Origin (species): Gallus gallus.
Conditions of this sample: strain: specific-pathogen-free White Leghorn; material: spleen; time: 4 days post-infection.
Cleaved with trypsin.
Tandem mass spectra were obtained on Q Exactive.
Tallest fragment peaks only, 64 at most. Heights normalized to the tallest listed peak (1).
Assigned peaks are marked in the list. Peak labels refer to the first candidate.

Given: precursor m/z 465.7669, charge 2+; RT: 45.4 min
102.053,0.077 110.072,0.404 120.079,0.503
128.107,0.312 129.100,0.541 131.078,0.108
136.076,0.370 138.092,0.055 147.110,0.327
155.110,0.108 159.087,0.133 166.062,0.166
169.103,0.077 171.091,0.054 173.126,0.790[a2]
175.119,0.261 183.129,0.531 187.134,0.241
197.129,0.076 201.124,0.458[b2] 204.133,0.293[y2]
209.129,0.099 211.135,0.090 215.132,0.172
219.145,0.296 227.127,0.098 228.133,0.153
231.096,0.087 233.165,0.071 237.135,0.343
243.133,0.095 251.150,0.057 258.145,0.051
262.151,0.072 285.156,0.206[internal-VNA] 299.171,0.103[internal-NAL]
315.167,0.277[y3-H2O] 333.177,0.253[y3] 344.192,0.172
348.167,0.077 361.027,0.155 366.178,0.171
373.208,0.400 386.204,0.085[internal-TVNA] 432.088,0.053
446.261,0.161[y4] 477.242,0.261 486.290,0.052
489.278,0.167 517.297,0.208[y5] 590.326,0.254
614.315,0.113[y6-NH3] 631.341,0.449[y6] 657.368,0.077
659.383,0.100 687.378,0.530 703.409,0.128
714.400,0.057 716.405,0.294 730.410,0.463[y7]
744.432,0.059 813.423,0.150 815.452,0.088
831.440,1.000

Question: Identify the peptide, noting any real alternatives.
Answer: VTVNALEGK (99%)
Likely interfering peptide: ITEVIPEK, charge 2, m/z 464.77; its peaks: y3 373.21, y4 486.29, y6 714.40, y7 815.45